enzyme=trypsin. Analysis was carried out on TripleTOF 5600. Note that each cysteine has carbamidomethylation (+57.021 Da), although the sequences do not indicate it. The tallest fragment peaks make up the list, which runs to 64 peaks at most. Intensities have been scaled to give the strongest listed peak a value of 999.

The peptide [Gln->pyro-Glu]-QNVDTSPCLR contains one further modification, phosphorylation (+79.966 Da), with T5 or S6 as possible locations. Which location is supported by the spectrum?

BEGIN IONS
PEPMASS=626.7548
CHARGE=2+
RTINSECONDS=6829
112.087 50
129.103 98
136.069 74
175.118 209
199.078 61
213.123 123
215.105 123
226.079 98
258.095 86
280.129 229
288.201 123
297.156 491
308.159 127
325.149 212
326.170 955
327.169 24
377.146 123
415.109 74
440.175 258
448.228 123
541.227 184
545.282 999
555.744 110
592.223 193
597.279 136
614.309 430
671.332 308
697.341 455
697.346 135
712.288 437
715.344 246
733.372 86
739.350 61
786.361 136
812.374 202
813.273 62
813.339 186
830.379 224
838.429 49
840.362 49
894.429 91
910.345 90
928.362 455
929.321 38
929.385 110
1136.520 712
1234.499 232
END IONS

Checked against b_5+ at 541.227 and y_5+ at 712.288: S6 fits, no fit for T5. The modified residue is S6: [Gln->pyro-Glu]-QNVDTS[Phospho]PCLR.

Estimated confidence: near certain
Explained peaks:
immonium R-NH3 112.087
y_1+ 175.118
b_2+ 226.079
y_2+ 288.201
a_3+ 297.156
b_3+ 325.149
b_4+ 440.175
y_3+ 448.228
b_5+ 541.227
y_4+ 545.282
y_5-H3PO4+ 614.309
y_5+ 712.288
y_6-H3PO4+ 715.344
y_6+ 813.339
y_7-H3PO4+ 830.379
y_7-H2O+ 910.345
y_7+ 928.362